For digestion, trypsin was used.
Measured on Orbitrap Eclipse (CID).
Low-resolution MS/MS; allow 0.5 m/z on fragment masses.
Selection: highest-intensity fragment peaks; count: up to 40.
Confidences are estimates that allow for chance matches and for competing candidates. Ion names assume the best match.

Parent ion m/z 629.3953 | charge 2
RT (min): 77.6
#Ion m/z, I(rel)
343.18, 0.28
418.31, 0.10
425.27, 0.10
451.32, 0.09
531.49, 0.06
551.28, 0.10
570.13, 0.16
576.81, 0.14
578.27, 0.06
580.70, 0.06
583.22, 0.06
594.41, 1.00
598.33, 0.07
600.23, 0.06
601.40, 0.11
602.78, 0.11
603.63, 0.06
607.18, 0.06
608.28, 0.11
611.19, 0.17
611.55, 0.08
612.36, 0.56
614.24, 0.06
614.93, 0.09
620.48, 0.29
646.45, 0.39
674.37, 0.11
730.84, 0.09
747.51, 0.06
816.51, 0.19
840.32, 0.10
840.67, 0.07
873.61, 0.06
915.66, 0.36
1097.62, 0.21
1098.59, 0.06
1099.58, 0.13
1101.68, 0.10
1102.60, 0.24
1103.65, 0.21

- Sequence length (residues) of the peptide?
  It contains 9 residues.

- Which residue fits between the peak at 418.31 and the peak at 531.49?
  The residue mass of leucine or isoleucine (L/I) is 113.08, which matches the gap of 113.18.

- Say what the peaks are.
  b1: 418.31
y4-NH3: 425.27
b2: 531.49
y6: 612.36
prec-H2O 2+: 620.48
b3: 646.45
b5: 816.51
y8: 840.67

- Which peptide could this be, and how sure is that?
  [TMTpro]-ILDAVPAVR (prob. 0.90)

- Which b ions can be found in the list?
  b1, b2, b3 and b5.

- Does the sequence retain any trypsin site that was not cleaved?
  No.

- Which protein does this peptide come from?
  Putative two-component system response regulator (KY5_6664, A0A291QJD3), residues 73 to 81.